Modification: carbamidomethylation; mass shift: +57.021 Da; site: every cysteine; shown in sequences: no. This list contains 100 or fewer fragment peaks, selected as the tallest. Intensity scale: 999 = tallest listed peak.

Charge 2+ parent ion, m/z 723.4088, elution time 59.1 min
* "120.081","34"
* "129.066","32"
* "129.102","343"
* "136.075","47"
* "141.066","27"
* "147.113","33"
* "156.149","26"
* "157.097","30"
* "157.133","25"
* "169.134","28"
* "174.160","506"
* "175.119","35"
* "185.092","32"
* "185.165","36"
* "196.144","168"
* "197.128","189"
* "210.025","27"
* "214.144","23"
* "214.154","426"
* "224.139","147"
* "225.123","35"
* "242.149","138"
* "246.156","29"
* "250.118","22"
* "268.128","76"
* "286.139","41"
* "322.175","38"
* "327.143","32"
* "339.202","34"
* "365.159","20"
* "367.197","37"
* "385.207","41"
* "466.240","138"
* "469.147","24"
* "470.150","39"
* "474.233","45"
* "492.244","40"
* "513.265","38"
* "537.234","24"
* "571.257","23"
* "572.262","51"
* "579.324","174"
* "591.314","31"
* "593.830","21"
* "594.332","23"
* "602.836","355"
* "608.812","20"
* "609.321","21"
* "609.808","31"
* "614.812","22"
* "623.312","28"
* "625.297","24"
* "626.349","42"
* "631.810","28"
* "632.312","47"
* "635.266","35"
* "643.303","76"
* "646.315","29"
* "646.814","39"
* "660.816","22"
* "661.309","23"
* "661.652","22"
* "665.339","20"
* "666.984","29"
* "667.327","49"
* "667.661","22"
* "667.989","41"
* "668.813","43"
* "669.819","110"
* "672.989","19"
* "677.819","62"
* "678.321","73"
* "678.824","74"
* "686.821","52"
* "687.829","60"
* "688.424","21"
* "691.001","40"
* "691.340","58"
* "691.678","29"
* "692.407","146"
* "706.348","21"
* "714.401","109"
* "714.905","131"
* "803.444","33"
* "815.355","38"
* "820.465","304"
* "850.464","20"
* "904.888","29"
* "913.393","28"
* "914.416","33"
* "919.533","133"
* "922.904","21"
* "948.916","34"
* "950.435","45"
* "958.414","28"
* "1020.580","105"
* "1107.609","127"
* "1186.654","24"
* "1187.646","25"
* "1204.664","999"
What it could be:
#1 QLPSTVQIIGYAR - near certain, 99%
PTMs: none
Chemical formula: C65H108N18O19
Monoisotopic mass: 1444.8038 Da
Precursor error: -0.5 ppm
Precursor neutral mass: 1444.803 Da
Residues the ladder does not order: Q1-L2, G10-Y11
Explained peaks:
- 175.119: y1+
- 246.156: y2+
- 466.240: y4+
- 579.324: y5+
- 692.407: y6+
- 820.465: y7+
- 919.533: y8+
- 1020.580: y9+
- 1107.609: y10+
- 1204.664: y11+
- 602.836: y11++
- 242.149: b2+
- 339.202: b3+
- 626.349: b6+
- 803.444: y7-NH3+
- 1186.654: y11-H2O+
- 1187.646: y11-NH3+
- 593.830: y11-H2O++
- 224.139: b2-H2O+
- 225.123: b2-NH3+
- 322.175: b3-NH3+
- 609.321: b6-NH3+
- 850.464: b8-NH3+
- 214.154: a2+
- 714.401: prec-H2O++
- 157.097: internal PS-CO
- 185.092: internal PS
- 268.128: internal PST-H2O
- 286.139: internal PST
- 385.207: internal PSTV
- 513.265: internal PSTVQ
- 136.075: immonium Y
- 594.332: y11-H2O++ M+1
- 714.905: prec-H2O++ M+1

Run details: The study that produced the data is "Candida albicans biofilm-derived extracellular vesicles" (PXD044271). Sample origin: Candida albicans. Conditions of this sample: strain: SC5314; material: biofilm-derived extracellular vesicles; medium: RPMI 1640 with HEPES; time: 48 h biofilm growth. Enzymatic digestion was performed using trypsin. MS used: Q Exactive HF.